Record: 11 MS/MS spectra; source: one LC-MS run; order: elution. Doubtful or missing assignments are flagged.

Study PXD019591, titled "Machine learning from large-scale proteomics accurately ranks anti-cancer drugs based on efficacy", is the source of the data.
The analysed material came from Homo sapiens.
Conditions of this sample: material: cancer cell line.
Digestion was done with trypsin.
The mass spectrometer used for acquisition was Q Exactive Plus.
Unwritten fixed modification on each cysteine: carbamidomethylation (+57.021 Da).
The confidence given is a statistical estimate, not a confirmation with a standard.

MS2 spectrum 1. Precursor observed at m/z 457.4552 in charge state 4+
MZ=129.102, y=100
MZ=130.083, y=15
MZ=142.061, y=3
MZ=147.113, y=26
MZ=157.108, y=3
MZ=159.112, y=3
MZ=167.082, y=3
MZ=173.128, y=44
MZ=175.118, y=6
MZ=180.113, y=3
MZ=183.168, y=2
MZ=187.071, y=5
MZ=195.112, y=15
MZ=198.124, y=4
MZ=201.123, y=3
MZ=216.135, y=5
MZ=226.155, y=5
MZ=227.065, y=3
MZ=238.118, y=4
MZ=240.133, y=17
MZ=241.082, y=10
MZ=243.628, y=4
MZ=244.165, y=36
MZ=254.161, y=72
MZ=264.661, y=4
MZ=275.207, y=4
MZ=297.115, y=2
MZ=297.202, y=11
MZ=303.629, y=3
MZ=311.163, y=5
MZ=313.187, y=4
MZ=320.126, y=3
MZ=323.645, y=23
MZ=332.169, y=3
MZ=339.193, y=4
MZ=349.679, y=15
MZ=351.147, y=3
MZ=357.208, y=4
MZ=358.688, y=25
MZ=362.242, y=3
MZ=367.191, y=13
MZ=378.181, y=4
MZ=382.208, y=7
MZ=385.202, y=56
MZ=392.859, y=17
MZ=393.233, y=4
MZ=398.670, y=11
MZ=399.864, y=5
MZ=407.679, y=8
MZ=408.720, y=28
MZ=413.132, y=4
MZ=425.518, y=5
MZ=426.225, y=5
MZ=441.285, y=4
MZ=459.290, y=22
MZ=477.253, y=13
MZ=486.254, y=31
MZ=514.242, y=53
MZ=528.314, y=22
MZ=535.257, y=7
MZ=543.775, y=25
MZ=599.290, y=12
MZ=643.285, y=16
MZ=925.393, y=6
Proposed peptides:
#1 RPMEEDGEEKS[+79.9663]PSKK | 99%
Modifications: phosphorylation on S11
Theoretical neutral mass: 1825.7917 Da
Species: Homo sapiens
Ions assigned:
129.10: y1-18
254.16: b2
385.20: b3
514.24: b4
486.25: y9-98^2
147.11: y1
543.78: y10-98^2
528.31: y5-98
459.29: y4
643.29: b5
367.19: b3-18
187.07: GE internal
216.14: SK internal
264.66: y5-98^2
275.21: y2
198.12: SK-18 internal
357.21: a3
313.19: PSK internal
441.29: y4-18
393.23: y7-98^2
362.24: y3

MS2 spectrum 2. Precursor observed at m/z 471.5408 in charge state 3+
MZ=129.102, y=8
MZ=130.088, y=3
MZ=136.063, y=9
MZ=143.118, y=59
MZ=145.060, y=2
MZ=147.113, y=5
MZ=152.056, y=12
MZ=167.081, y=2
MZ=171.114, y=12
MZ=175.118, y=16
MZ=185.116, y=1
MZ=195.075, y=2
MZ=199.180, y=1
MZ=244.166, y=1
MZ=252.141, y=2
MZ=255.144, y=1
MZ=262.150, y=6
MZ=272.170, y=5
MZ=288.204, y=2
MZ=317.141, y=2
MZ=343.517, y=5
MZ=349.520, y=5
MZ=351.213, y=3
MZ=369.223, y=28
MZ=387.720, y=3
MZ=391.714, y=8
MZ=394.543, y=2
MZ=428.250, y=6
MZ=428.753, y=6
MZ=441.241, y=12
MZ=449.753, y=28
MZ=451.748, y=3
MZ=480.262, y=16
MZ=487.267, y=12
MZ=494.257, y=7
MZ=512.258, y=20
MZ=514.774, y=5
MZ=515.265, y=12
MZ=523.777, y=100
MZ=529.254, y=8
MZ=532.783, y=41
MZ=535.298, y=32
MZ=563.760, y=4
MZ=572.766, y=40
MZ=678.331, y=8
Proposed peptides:
#1 GLSGQRT[+79.9663]PS[+79.9663]PPR | 70%
#2 GLS[+79.9663]GQRTPS[+79.9663]PPR | 25%
Species: Homo sapiens
Ions assigned for the first candidate:
143.12: a2
572.77: y10-98^2
535.30: y5-98
369.22: y3
175.12: y1
171.11: b2
529.25: y9-98^2
272.17: y2
351.21: y3-18
317.14: y5^2
185.12: y3^2
255.14: y2-17

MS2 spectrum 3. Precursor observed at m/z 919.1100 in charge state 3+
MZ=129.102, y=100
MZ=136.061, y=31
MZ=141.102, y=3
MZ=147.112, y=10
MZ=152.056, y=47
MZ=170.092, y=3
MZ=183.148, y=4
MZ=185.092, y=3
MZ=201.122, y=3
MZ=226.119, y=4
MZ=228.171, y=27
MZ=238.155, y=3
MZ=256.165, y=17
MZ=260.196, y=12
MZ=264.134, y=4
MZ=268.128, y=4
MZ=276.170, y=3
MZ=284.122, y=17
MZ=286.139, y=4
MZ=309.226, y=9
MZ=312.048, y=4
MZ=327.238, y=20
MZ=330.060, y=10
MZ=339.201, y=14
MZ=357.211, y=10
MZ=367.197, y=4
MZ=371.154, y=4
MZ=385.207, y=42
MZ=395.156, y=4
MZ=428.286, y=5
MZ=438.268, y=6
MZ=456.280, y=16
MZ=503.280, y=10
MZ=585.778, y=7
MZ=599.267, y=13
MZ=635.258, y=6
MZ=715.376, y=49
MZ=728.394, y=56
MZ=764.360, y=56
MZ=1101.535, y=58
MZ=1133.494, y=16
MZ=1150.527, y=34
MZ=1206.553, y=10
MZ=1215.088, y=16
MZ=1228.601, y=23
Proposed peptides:
#1 VKVEPADSVESSPPSITHS[+79.9663]PQNELK | 80%
#2 VKVEPADSVESSPPSIT[+79.9663]HSPQNELK | 10%
Species: Homo sapiens
Ions assigned for the first candidate:
129.10: y1-18
1101.54: y21-98^2
728.39: y6
764.36: y13^2
715.38: y13-98^2
1150.53: y21^2
228.17: b2
1228.60: b12
327.24: b3
284.12: PAD internal
456.28: b4
1133.49: y9
339.20: KVE-18 internal
599.27: PADSVE internal
260.20: y2
503.28: y4
357.21: KVE internal
147.11: y1
309.23: b3-18
438.27: b4-18
428.29: a4
226.12: PQ internal
371.15: PADS internal
185.09: SP internal
201.12: SI internal

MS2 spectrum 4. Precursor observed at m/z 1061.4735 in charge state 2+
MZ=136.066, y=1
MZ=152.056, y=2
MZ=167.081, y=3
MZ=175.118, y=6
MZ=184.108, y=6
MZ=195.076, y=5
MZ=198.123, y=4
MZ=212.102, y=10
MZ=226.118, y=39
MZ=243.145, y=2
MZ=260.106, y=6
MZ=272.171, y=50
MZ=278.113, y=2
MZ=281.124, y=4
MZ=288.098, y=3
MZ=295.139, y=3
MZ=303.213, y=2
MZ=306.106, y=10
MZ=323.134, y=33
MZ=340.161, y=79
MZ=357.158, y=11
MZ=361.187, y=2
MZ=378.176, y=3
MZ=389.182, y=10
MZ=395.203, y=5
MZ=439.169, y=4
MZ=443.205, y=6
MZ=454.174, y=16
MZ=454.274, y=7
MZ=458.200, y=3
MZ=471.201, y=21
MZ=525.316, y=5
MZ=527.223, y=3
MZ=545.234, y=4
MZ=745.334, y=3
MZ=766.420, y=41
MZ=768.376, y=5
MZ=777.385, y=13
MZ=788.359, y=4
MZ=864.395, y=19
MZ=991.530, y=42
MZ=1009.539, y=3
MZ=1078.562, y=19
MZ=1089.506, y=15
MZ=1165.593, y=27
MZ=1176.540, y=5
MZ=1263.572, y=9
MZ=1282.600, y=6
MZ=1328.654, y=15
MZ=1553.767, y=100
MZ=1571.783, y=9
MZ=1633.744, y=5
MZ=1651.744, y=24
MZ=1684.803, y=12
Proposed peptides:
#1 NPQMPQYSSPQPGSALS[+79.9663]PR | 99%
Modifications: phosphorylation on S17
Theoretical neutral mass: 2120.9351 Da
Species: Homo sapiens
Ions assigned:
1553.77: y15-98
340.16: b3
272.17: y2
991.53: y10-98
766.42: y8-98
226.12: PQ internal
323.13: b3-17
1165.59: y12-98
1651.74: y15
471.20: b4
864.40: y8
1078.56: y11-98
454.17: b4-17
1328.65: y13-98
1089.51: y10
777.39: y15-98^2
1684.80: y16-98
357.16: PQM internal
389.18: PQY internal
212.10: b2
1263.57: y12
454.27: y4-98
175.12: y1
260.11: QM internal
443.21: a4
184.11: a2
1176.54: y11
1633.74: y15-18
525.32: y5-98
195.08: b2-17
439.17: y3
198.12: PQ-28 internal
745.33: PQMPQY internal

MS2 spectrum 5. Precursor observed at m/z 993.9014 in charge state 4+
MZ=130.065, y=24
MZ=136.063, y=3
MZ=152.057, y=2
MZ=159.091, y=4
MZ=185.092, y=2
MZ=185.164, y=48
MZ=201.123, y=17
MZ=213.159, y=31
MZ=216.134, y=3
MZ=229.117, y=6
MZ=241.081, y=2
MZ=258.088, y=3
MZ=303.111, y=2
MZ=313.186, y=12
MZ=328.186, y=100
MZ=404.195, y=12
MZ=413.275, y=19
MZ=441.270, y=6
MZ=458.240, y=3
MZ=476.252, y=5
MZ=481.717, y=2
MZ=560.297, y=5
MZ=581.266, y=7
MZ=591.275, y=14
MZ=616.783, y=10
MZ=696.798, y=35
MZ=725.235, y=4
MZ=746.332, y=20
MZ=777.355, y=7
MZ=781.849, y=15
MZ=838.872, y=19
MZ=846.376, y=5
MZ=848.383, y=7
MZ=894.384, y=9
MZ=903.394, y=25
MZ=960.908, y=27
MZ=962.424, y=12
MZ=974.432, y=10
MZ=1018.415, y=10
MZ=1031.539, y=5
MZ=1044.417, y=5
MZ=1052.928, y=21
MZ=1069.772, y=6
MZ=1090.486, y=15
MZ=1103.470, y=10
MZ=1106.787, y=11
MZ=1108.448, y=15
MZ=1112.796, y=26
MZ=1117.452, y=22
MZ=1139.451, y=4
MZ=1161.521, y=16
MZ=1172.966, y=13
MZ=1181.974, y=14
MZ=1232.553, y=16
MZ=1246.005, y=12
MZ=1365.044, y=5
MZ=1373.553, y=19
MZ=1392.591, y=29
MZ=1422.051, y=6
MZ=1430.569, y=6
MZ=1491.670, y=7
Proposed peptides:
#1 VLDIPSKYDWS[+79.9663]GAEES[+79.9663]DDENAVCAAQNCQRPCK | 90%
Modifications: phosphorylation on S11 and phosphorylation on S16
Theoretical neutral mass: 3971.5839 Da
Species: Homo sapiens
Ions assigned:
328.19: b3
185.16: a2
696.80: y11^2
213.16: b2
1392.59: y11
960.91: y16^2
903.39: y15^2
1117.45: y19-98^2
1052.93: y18-98^2
746.33: y12^2
838.87: y14^2
413.28: a4
201.12: LD-28 internal
1232.55: y10
1161.52: y9
781.85: y13^2
1090.49: y8
1181.97: y20-98^2
591.28: PSKYD internal
404.20: y3
962.42: y7
1246.01: y22-98^2
313.19: PSK internal
1018.42: y17^2
616.78: y10^2
894.38: y15-18^2
848.38: y6
777.36: PSKYDW internal
1491.67: y12
581.27: y9^2
229.12: LD internal
441.27: b4
1031.54: b9
476.25: PSKY internal
560.30: y4
159.09: imm. W
216.13: SK internal
258.09: PC internal
185.09: PS internal
481.72: y7^2
303.11: CAA internal

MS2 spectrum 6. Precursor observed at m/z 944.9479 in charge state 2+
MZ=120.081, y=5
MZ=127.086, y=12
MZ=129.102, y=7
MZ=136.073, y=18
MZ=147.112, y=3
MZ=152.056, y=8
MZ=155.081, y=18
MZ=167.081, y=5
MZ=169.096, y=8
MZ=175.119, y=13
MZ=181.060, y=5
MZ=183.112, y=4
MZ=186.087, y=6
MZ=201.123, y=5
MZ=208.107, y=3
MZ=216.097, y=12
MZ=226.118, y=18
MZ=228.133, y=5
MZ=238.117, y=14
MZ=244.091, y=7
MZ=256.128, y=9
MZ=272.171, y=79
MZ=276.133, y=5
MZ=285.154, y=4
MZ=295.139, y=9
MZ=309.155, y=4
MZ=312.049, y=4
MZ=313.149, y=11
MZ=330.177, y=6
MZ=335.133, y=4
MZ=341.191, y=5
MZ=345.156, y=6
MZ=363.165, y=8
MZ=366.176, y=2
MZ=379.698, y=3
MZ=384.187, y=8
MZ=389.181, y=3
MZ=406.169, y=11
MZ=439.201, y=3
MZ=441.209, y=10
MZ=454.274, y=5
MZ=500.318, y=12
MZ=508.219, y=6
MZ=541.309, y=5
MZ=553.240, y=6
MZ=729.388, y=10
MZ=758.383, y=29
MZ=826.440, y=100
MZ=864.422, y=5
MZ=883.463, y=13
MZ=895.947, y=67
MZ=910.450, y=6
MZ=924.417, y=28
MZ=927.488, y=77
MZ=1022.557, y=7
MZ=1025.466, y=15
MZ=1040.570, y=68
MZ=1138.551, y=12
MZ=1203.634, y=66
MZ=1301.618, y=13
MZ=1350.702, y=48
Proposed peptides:
#1 GPASQFYITPSTSLS[+79.9663]PR | 99%
Modifications: phosphorylation on S15
Theoretical neutral mass: 1887.8768 Da
Species: Homo sapiens
Ions assigned:
826.44: y8-98
272.17: y2
927.49: y9-98
1040.57: y10-98
895.95: p-98^2
1203.63: y11-98
1350.70: y12-98
924.42: y8
226.12: b3
155.08: b2
1025.47: y9
238.12: PAS-18 internal
1301.62: y11
175.12: y1
1138.55: y10
127.09: a2
216.10: SQ internal
313.15: b4
441.21: b5
729.39: y7-98
256.13: PAS internal
295.14: b4-18
384.19: PASQ internal
169.10: PA internal
363.17: SQF internal
345.16: SQF-18 internal
276.13: QF internal
120.08: imm. F
541.31: y5-98
201.12: SL internal
864.42: b8
341.19: y3-98
454.27: y4-98
183.11: SL-18 internal
285.15: a4
208.11: b3-18

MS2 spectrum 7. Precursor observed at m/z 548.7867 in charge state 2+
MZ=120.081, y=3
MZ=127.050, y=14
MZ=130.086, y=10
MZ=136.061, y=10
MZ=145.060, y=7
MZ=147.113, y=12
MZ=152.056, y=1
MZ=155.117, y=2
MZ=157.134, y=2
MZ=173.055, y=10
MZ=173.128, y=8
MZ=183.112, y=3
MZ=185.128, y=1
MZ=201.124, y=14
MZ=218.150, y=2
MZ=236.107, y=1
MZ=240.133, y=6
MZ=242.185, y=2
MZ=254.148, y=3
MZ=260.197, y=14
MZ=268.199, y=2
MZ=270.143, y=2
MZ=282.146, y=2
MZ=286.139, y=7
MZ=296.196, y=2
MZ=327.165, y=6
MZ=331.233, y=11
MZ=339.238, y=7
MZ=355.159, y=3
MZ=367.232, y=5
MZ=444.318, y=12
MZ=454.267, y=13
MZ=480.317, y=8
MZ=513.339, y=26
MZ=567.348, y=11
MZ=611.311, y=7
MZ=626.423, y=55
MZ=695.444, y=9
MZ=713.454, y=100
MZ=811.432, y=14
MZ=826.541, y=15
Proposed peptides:
#1 GDLSLS[+79.9663]LALK | 99%
Modifications: phosphorylation on S6
Theoretical neutral mass: 1095.5577 Da
Species: Homo sapiens
Ions assigned:
713.45: y7-98
626.42: y6-98
513.34: y5-98
826.54: y8-98
260.20: y2
811.43: y7
201.12: LS internal
444.32: y4
147.11: y1
331.23: y3
130.09: y1-17
173.06: b2
173.13: LS-28 internal
145.06: a2
611.31: y5
286.14: b3
355.16: b4-18
183.11: LS-18 internal
242.19: y2-18
157.13: LA-28 internal
185.13: LA internal

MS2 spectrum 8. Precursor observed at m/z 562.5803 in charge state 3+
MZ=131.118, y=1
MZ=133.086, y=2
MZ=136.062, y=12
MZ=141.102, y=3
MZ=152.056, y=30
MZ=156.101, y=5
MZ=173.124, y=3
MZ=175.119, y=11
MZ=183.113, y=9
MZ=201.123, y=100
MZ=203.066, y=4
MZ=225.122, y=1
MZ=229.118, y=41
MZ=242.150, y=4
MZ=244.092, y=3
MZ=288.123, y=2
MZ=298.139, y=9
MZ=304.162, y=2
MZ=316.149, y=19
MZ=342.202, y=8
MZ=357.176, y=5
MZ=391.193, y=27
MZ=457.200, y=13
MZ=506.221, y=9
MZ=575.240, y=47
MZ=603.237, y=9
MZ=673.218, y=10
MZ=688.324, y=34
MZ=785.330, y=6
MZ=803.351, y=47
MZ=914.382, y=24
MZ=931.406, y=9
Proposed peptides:
#1 DLLSDLQDIS[+79.9663]DSER | 99%
Modifications: phosphorylation on S10
Theoretical neutral mass: 1684.7193 Da
Ions assigned:
201.12: a2
803.35: y7-98
575.24: y5-98
229.12: b2
688.32: y6-98
391.19: y3
316.15: LSD internal
175.12: y1
673.22: y5
931.41: y8-98
298.14: LSD-18 internal
506.22: y4
342.20: b3
357.18: DLQ internal
242.15: LQ internal
203.07: SD internal
244.09: QD internal
288.12: y5-98^2
304.16: y2

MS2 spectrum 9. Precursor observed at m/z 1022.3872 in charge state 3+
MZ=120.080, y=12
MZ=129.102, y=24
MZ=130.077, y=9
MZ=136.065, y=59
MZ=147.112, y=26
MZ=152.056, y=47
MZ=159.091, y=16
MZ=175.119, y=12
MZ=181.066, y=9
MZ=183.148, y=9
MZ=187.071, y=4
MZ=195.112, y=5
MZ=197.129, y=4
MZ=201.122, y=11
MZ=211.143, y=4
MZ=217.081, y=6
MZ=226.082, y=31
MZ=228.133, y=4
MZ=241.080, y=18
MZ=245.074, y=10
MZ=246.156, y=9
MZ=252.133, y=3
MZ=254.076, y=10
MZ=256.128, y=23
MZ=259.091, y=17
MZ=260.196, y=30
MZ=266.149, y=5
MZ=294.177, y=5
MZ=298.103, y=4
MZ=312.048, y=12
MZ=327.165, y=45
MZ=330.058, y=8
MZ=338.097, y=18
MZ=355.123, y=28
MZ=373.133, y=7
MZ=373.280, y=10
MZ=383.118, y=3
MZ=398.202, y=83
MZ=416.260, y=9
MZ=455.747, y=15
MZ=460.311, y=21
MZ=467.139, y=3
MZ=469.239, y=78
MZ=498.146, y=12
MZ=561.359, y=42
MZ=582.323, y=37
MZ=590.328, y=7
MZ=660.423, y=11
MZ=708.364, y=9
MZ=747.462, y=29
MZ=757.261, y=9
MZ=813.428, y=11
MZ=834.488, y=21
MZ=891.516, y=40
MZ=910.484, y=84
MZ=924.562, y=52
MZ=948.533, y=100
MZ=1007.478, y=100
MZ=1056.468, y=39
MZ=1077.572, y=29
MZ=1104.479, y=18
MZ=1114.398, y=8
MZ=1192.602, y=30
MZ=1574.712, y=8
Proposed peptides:
#1 ENEEGDTGNWYS[+79.9663]S[+79.9663]DEDEGGSSVTSILK | 40%
#2 ENEEGDT[+79.9663]GNWYS[+79.9663]SDEDEGGSSVTSILK | 20%
#3 ENEEGDTGNWY[+79.9663]S[+79.9663]SDEDEGGSSVTSILK | 10%
#4 ENEEGDTGNWY[+79.9663]SS[+79.9663]DEDEGGSSVTSILK | 10%
Species: Homo sapiens
Ions assigned for the first candidate:
948.53: y10
561.36: y5
891.52: y9
226.08: b2-18
1192.60: y12
260.20: y2
1077.57: y11
747.46: y7
355.12: b3-18
147.11: y1
129.10: y1-18
834.49: y8
460.31: y4
159.09: imm. W
660.42: y6
373.28: y3
757.26: b7-18
1114.40: b10-18
373.13: b3

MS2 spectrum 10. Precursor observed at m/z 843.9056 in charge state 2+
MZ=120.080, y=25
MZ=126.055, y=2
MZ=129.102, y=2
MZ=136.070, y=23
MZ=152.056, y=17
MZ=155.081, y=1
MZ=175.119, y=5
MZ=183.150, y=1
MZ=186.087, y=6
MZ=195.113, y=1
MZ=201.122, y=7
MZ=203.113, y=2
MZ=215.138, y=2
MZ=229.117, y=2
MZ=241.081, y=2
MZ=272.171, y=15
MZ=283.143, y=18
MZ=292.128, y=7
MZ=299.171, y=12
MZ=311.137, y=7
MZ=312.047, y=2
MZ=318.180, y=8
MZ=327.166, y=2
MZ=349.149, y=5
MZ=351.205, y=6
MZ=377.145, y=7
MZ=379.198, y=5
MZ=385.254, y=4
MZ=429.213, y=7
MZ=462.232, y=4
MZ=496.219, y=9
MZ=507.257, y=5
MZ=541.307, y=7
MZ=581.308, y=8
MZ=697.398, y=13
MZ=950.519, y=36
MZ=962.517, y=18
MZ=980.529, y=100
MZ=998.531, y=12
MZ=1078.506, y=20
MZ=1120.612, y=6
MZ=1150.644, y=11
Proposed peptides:
#1 FYQGLPWGVS[+79.9663]SLPR | 55%
#2 FYQGLPWGVSS[+79.9663]LPR | 45%
Species: Homo sapiens
Ions assigned for the first candidate:
980.53: y9-98
120.08: imm. F
1078.51: y9
283.14: a2
272.17: y2
697.40: y7-98
299.17: QGL internal
1150.64: y11-98
496.22: b4
292.13: YQ internal
541.31: y5-98
201.12: SL internal
311.14: b2
186.09: QG internal
175.12: y1
349.15: YQG internal
462.23: YQGL internal
385.25: y3

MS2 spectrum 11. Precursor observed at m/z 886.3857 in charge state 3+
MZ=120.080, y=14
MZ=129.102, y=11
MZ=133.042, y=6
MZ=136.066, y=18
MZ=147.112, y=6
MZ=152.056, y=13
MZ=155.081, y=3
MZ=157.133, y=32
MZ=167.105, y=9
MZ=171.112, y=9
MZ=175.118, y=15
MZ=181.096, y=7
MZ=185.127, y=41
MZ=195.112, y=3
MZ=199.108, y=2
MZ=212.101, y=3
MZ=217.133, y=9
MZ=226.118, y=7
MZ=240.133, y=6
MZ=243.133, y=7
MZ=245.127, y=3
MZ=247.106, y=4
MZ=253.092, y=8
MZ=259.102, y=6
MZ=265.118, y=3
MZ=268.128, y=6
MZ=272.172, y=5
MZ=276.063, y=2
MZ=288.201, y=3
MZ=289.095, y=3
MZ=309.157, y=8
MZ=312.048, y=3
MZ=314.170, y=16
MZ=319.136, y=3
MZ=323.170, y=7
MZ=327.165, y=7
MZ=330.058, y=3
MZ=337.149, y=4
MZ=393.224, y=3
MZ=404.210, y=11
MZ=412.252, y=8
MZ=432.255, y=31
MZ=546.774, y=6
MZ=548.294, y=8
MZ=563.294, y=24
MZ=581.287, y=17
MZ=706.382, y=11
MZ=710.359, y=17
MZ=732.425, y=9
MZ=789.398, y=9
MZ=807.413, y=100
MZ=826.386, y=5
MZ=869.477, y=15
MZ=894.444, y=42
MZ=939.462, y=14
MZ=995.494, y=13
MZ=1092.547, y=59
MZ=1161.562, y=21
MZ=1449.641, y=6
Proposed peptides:
#1 ALEYSNGIFDCQS[+79.9663]PTSPFMGSLR | 99%
Modifications: phosphorylation on S13
Theoretical neutral mass: 2656.1339 Da
Species: Homo sapiens
Ions assigned:
807.41: y7
1092.55: y10
894.44: y8
185.13: b2
157.13: a2
432.26: y4
563.29: y5
1161.56: y11-98
581.29: y11-98^2
710.36: y6
314.17: b3
175.12: y1
120.08: imm. F
404.21: y7^2
217.13: PF-28 internal
171.11: GI internal
789.40: y7-18
243.13: LE internal
181.10: PT-18 internal
259.10: SNG internal
546.77: y10^2
133.04: imm. C(cam)
1449.64: y13-98
289.10: CQ internal
245.13: PF internal
288.20: y2
276.06: DC internal
199.11: PT internal